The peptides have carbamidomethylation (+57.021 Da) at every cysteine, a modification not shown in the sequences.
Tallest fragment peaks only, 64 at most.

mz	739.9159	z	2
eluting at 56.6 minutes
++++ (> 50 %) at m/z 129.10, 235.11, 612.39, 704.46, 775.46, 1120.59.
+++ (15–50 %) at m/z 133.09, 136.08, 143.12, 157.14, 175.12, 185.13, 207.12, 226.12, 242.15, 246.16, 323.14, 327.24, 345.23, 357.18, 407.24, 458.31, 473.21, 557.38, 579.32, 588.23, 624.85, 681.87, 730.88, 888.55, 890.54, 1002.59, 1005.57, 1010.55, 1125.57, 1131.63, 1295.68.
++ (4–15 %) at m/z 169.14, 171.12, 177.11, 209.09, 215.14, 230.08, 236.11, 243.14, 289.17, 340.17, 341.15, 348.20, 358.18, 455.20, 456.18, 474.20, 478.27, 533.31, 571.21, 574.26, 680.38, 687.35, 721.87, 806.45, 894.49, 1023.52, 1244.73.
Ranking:
#1 YAIENLYPLINR	near certain, 99%
Chemical formula: C69H107N17O19; Monoisotopic mass: 1477.7929 Da; Mass error: +16.4 ppm; Share of listed intensity explained: 30%; Backbone bonds with an ion: 8 of 11; Neutral mass: 1477.817 Da; Residues whose order the peaks leave open: Y1-A2, P8-I10
Peak annotations:
- 136.08: immonium Y
- 175.12: y1
- 207.12: a2
- 235.11: b2
- 289.17: y2
- 348.20: b3
- 357.18: int. IEN
- 574.26: b5-NH3
- 612.39: y5
- 687.35: b6-NH3
- 775.46: y6
- 888.55: y7
- 1002.59: y8
- 1131.63: y9
- 1244.73: y10
Likely also present: DNKDDWFVLVAR/2 at m/z 739.39, with b2 230.08, y2 246.16, y3 345.23, b3 358.18, y4 458.31, b4 473.21, y5 557.38, b5 588.23, y7 890.54, y8 1005.57, y9 1120.59

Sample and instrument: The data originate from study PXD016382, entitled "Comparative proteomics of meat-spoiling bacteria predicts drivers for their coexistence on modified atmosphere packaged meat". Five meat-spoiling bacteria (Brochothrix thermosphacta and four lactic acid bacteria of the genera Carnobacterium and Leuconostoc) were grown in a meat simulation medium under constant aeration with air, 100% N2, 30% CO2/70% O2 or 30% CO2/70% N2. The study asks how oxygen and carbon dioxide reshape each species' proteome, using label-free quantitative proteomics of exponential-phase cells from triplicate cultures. Recorded for this sample: material: bacterial cells; medium: meat simulation medium; time: exponential growth phase. Proteolytic enzyme: trypsin. The fragmentation method was HCD, and the measurements were made on Q Exactive HF-X.